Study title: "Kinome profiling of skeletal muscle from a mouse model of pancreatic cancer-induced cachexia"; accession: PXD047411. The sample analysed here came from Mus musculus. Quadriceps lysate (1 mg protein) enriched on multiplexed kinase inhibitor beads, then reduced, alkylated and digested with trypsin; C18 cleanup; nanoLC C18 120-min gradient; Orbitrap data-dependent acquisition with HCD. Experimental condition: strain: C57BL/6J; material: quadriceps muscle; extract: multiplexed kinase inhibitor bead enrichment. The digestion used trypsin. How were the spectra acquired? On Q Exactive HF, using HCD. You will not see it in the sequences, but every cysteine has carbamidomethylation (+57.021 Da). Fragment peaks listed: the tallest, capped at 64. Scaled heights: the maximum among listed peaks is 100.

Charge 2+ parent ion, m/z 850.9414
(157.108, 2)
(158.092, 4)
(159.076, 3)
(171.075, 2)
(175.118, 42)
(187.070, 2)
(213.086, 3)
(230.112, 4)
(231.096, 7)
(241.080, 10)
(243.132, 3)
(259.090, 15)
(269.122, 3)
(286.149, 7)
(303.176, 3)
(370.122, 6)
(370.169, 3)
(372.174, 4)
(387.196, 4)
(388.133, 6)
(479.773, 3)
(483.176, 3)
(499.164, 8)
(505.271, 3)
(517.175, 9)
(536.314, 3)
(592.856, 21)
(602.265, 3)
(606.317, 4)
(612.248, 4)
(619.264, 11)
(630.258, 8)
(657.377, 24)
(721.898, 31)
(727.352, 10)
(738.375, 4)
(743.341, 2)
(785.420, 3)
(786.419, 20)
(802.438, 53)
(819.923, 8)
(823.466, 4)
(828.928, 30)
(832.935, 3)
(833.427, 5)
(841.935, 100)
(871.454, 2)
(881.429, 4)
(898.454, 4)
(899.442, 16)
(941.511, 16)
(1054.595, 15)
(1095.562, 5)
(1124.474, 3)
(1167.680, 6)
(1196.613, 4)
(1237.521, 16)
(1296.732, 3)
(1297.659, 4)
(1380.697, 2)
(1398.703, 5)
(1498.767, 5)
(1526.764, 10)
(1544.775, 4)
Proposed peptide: EEEELLRPVTTTQR 99%
PTMs: none
Chemical formula: C71H121N21O27
Mass error: -3.4 ppm
Bond coverage: 12 of 13
Organism: Mus musculus
Measured neutral mass: 1699.868 Da
Peak annotations: 157.108 y(1)-18; 158.092 y(1)-17; 175.118 y(1); 230.112 int TQ; 231.096 a(2); 241.080 b(2)-18; 243.132 int EL; 259.090 b(2); 286.149 y(2)-17; 303.176 y(2); 370.122 b(3)-18; 372.174 int EEL; 387.196 y(3)-17; 388.133 b(3); 479.773 y(8)(2+); 499.164 b(4)-18; 505.271 y(4); 517.175 b(4); 536.314 y(9)(2+); 592.856 y(10)(2+); 602.265 a(5); 606.317 y(5); 612.248 b(5)-18; 630.258 b(5); 657.377 y(11)(2+); 721.898 y(12)(2+); 743.341 b(6); 786.419 y(13)(2+); 802.438 y(7); 841.935 precursor-18(2+); 881.429 b(7)-18; 899.442 b(7); 941.511 y(8)-17; 1054.595 y(9)-17; 1095.562 b(9); 1167.680 y(10)-17; 1196.613 b(10); 1296.732 y(11)-17; 1297.659 b(11); 1380.697 b(12)-18; 1398.703 b(12); 1498.767 a(13); 1526.764 b(13)